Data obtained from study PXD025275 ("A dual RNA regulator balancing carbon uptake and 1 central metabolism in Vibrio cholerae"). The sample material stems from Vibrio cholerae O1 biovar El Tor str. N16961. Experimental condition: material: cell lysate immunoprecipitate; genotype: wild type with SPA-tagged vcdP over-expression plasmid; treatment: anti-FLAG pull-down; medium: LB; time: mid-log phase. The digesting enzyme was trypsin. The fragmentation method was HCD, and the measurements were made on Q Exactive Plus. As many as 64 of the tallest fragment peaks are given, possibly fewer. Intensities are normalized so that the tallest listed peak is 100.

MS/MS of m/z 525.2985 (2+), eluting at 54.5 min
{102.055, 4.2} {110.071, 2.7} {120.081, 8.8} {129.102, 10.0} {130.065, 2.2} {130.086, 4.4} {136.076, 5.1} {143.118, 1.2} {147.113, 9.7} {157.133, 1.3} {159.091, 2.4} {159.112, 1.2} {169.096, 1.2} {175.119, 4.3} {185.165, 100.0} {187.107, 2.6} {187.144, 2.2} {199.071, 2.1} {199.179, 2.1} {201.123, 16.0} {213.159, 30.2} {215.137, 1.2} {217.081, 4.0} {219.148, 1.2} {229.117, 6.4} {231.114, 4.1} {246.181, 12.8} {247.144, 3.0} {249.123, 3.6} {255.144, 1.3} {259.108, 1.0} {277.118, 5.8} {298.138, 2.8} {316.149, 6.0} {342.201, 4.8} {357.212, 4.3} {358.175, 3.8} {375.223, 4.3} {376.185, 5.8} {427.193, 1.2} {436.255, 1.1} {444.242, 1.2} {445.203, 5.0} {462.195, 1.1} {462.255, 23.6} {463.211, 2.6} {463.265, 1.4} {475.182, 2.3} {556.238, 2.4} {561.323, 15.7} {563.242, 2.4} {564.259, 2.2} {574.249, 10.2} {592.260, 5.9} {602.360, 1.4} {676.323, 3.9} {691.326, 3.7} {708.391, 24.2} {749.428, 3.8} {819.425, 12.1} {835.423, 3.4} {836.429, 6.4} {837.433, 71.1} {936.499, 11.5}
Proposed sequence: LVEFVSEVK
How sure: 99%
Mods: none; Precursor mass error: +1.9 ppm; Intensity explained: 82%; Bond coverage: 8 of 8; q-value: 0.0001; Source protein: Pantothenate kinase (coaA, Q9KV38); Protein positions: 153-161; Species: Vibrio cholerae; Order not fixed by the main ion series: none
What each peak is:
- y1, 147.113
- y2, 246.181
- y3, 375.223
- y4, 462.255
- y5, 561.323
- y6, 708.391
- y7, 837.433
- y8, 936.499
- b2, 213.159
- b3, 342.201
- y1-H2O, 129.102
- y1-NH3, 130.086
- y3-H2O, 357.212
- y4-H2O, 444.242
- y7-H2O, 819.425
- a2, 185.165
- int VS-CO, 159.112
- int VS-H2O, 169.096
- int VS, 187.107
- int SE-H2O, 199.071
- int VE-CO, 201.123
- int SE, 217.081
- int FV-CO, 219.148
- int VE, 229.117
- int FV, 247.144
- int EF-CO, 249.123
- int EF-H2O, 259.108
- int EF, 277.118
- int VSE-H2O, 298.138
- int VSE, 316.149
- int VEF-H2O, 358.175
- int VEF, 376.185
- immonium E, 102.055
- immonium F, 120.081